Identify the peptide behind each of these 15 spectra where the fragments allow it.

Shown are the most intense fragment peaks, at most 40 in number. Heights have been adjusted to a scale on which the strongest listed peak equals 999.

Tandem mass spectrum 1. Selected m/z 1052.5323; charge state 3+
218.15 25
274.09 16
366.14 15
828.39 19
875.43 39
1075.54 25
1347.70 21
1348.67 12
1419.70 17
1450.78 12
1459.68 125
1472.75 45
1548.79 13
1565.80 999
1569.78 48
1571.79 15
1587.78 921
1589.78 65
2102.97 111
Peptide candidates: unknown

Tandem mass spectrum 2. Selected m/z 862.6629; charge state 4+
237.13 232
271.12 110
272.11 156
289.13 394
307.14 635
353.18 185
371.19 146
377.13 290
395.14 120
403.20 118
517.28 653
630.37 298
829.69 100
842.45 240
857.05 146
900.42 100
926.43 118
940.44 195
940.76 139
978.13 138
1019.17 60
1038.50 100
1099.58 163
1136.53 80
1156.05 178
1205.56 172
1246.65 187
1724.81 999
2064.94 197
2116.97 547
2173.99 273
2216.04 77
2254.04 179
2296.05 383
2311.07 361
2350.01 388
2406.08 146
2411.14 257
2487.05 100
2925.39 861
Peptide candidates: no reliable match

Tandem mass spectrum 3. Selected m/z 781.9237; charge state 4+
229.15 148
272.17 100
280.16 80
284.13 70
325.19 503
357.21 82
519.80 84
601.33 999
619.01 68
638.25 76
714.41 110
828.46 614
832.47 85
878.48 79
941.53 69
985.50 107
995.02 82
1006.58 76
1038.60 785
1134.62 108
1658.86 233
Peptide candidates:
1. KLN(deam)NLTFLYLDHNALESVPLNLPESLR | 55%
2. KLNN(deam)LTFLYLDHNALESVPLNLPESLR | 20%
3. KLNNLTFLYLDHN(deam)ALESVPLNLPESLR | 10%
The site of the modification is ambiguous.
Matched peaks for the first candidate: PLN internal (325.19); b3 (357.21); y9++ (519.80); y5 (601.33); y6 (714.41); y7 (828.46); b7 (832.47); y8 (941.53); b17-H2O++ (985.50); y9 (1038.60); b14 (1658.86)

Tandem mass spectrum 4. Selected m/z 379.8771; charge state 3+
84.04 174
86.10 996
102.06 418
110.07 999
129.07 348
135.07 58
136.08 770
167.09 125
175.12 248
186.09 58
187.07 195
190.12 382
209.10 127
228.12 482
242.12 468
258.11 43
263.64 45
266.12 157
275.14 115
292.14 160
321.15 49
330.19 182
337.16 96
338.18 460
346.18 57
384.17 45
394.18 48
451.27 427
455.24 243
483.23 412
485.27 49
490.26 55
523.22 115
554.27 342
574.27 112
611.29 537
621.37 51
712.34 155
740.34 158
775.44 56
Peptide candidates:
1. QRNDGIIYR isolated at M+3 | 95%
Elemental formula: C48H79N17O15
Share of listed intensity explained: 32%
Backbone bonds with an ion: 4 of 8
Matched peaks: imm(Q-NH3) (84.04); imm(L/I) (86.10); imm(Y) (136.08); y1 (175.12); y2-NH3 (321.15); y2 (338.18); y3 (451.27); y5 (621.37)

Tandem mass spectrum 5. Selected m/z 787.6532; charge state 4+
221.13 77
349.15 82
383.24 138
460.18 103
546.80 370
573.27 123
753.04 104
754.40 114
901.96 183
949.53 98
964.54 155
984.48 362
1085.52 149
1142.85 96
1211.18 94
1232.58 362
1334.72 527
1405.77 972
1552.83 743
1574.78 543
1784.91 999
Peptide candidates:
1. R(me)PVPISYHQLEAFYSIFTTEQQDHVK | 35%
Matched peaks: y3 (383.24); b9++ (546.80); y6 (754.40); b15++ (901.96); b8 (964.54); y8 (984.48); y9 (1085.52); y10 (1232.58); b11 (1334.72); b12 (1405.77); b13 (1552.83); b15-H2O (1784.91)

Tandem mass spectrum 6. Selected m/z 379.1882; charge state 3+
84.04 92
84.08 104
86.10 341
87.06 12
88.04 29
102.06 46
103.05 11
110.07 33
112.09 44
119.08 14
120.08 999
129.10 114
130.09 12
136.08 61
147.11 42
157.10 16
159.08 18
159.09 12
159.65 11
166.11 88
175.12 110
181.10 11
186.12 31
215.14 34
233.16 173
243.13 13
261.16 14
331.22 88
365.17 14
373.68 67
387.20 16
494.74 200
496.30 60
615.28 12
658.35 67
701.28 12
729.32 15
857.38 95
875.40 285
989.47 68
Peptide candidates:
1. FLENE(cam)DRR | 55%
2. FLENED(cam)RR | 15%
The site of the modification is ambiguous.
Matched peaks for the first candidate: imm(E-H2O) (84.04); imm(L/I) (86.10); imm(N) (87.06); imm(D) (88.04); imm(E) (102.06); imm(R-NH3) (112.09); imm(F) (120.08); y2++ (166.11); y1 (175.12); LE-CO internal (215.14); a2 (233.16); LE internal (243.13); b2 (261.16); y2 (331.22); y5-NH3++ (365.17); y5++ (373.68); y7++ (494.74); y5-NH3 (729.32); y6-H2O (857.38); y6 (875.40)

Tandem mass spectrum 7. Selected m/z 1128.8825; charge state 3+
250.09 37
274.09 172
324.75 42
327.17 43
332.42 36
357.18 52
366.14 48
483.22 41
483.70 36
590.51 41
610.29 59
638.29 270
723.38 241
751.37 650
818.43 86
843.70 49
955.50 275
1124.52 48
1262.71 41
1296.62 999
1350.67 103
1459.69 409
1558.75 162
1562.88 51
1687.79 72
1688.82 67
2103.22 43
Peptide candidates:
1. LGAN(deam)GSHIPQTSSVFSIEVYPEDHSELQSVR | 85%
Elemental formula: C147H226N40O52
Mass error: -0.4 ppm
Share of listed intensity explained: 82%
Backbone bonds with an ion: 10 of 30
Matched peaks: PQT internal (327.17); b4 (357.18); b6-H2O (483.22); b7 (638.29); a8 (723.38); b8 (751.37); y7 (818.43); y8 (955.50); y11 (1296.62); b14 (1350.67); y12 (1459.69); y13 (1558.75); y14 (1687.79)

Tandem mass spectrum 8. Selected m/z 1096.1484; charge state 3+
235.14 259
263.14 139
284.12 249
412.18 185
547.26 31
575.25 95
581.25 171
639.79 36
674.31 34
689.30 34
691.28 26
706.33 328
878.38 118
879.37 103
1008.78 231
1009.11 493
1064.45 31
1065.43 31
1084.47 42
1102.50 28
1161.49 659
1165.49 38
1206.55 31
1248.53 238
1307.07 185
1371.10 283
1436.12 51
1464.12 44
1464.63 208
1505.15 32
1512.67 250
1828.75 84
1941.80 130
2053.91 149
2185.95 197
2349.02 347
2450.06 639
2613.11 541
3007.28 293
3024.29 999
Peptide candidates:
1. VYPGEQYTYMLLATEEQSPGEGDGNC(cam)VTR with a sodium ion in place of a proton (+21.982 Da) (unlocalised) | 90%
Matched peaks: a2 (235.14); b2 (263.14); PGE internal (284.12); PGEQ internal (412.18); PGEQY internal (575.25); y11++ (581.25); b6 (674.31); y6-NH3 (689.30); y6 (706.33); y8 (878.38); y16++ (879.37); y27+++ (1008.78); y27+++ isotope (1009.11); y10 (1064.45); b9-NH3 (1084.47); y11 (1161.49); y12 (1248.53); y23++ (1307.07); y24++ (1371.10); y26++ (1464.12); y27++ (1512.67); y17 (1828.75); y18 (1941.80); y20 (2185.95); y21 (2349.02); y22 (2450.06); y23 (2613.11); y27-NH3 (3007.28); y27 (3024.29)

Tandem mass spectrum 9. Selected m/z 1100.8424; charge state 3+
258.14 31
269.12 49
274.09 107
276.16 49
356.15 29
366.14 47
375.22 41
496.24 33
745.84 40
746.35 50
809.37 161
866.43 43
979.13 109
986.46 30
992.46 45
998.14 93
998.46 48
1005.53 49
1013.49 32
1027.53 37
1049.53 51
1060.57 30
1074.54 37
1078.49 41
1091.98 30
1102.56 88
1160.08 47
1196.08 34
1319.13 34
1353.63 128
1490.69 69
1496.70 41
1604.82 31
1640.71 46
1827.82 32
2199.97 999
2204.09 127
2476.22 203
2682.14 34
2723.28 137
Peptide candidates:
1. LTEREWADEWKHLDHALNC(cam)IM(ox)EMVEK isolated at M+1 | 40%
2. LTEREWADEWKHLDHALNC(cam)IMEM(ox)VEK isolated at M+1 | 15%
The site of the modification is ambiguous.
Matched peaks for the first candidate: y2-H2O (258.14); y2 (276.16); y3 (375.22); y12++ (745.84); y12++ isotope (746.35); y16++ (992.46); y11 (1353.63); y12 (1490.69)

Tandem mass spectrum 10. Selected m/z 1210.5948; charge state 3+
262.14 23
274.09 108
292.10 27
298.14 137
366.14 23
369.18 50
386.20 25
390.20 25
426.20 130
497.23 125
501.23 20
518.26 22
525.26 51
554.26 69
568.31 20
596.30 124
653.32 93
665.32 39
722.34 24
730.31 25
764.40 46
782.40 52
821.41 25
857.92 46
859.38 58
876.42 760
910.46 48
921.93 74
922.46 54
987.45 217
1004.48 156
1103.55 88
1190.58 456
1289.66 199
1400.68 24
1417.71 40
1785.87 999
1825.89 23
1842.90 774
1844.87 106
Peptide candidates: no confident match

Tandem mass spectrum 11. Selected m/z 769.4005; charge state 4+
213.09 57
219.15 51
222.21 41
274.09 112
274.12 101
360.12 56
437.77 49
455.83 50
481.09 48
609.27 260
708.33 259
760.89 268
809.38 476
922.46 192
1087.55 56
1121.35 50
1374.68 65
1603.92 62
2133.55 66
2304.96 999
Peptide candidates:
1. VVTPLSPPTNLHLEANPDTGVLTVSW(diox)ER | 35%
Matched peaks: y4 (609.27); y5 (708.33); y6 (809.38); y7 (922.46)

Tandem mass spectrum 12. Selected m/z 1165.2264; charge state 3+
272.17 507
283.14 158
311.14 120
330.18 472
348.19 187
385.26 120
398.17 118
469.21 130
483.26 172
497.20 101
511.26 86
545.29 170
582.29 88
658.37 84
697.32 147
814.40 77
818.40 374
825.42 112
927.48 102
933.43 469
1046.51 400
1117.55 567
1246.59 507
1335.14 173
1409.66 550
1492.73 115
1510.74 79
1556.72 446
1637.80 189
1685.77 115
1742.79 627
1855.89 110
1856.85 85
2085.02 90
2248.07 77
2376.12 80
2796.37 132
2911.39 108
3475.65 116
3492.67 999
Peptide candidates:
1. LSFYADKPETTKEQLGEFYEALDC(cam)LC(cam)IPR | 99%
Elemental formula: C156H237N37O50S2
Mass error: -0.2 ppm
Share of listed intensity explained: 80%
Backbone bonds with an ion: 20 of 28
Matched peaks: y2 (272.17); FY-CO internal (283.14); FY internal (311.14); b3-H2O (330.18); b3 (348.19); y3 (385.26); SFY internal (398.17); SFYA internal (469.21); a4 (483.26); FYAD internal (497.20); b4 (511.26); y4 (545.29); b5 (582.29); y5 (658.37); b6 (697.32); y6 (818.40); b7 (825.42); y7 (933.43); y8 (1046.51); y9 (1117.55); y10 (1246.59); y22++ (1335.14); y11 (1409.66); b13-H2O (1492.73); b13 (1510.74); y12 (1556.72); y13 (1685.77); y14 (1742.79); y15 (1855.89); b18 (2085.02); b19 (2248.07)

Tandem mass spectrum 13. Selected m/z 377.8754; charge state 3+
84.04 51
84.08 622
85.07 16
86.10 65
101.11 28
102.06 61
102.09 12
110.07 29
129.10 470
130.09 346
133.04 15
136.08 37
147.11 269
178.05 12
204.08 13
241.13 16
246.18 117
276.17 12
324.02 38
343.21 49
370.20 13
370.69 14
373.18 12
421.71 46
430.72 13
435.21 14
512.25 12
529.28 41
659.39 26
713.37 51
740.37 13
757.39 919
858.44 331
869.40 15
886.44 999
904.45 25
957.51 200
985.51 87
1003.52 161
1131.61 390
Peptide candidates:
1. TRDRLDEVK | 90%
Elemental formula: C46H82N16O17
Mass error: -0.0 ppm
Share of listed intensity explained: 90%
Backbone bonds with an ion: 5 of 8
Matched peaks: imm(E-H2O) (84.04); imm(K-NH3) (84.08); imm(L/I) (86.10); imm(K) (101.11); imm(E) (102.06); y1-H2O (129.10); y1-NH3 (130.09); y1 (147.11); b2-NH3 (241.13); y2 (246.18); b6-H2O++ (370.20); b6-NH3++ (370.69); b3 (373.18); b7-NH3++ (435.21); b4-NH3 (512.25); b4 (529.28); b6-NH3 (740.37); b6 (757.39); a7 (858.44); b7-NH3 (869.40); b7 (886.44); a8 (957.51); b8 (985.51); precursor (1131.61)

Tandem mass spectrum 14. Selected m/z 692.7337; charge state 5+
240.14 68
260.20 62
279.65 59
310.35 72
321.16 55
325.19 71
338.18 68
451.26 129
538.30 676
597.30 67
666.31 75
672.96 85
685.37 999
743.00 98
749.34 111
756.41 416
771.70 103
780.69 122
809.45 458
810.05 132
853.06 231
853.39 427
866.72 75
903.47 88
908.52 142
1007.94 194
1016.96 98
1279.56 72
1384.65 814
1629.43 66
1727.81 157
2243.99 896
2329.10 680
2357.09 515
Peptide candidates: no confident match

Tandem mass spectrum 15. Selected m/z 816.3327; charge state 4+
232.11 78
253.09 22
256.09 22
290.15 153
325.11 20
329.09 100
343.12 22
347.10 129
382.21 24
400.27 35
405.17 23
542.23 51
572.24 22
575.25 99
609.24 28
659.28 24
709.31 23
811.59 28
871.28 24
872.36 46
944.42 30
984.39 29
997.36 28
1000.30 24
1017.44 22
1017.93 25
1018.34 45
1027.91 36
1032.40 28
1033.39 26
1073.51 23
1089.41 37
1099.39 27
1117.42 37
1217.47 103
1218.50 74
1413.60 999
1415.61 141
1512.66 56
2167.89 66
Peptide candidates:
1. EGC(cam)VC(cam)DAGFVLSGDTC(cam)VPVGQC(cam)GC(cam)LHDDR with a sodium ion in place of a proton (+21.982 Da) (unlocalised) | 40%
Matched peaks: HD internal (253.09); y2 (290.15); b3-H2O (329.09); b3 (347.10); PVGQ internal (382.21); y3 (405.17); y4 (542.23); y10++ (609.24); y7 (872.36); y17++ (984.39); y18++ (1027.91); y8 (1032.40); y10 (1217.47); y12 (1413.60); y13 (1512.66); y19 (2167.89)

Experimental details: The analysed material came from Homo sapiens. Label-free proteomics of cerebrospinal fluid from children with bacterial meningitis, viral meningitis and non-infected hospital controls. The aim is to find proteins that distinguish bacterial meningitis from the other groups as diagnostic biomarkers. Proteolysis: trypsin. MS instrument: Q Exactive. The software merged each recognised isotope cluster into one peak at charge 1.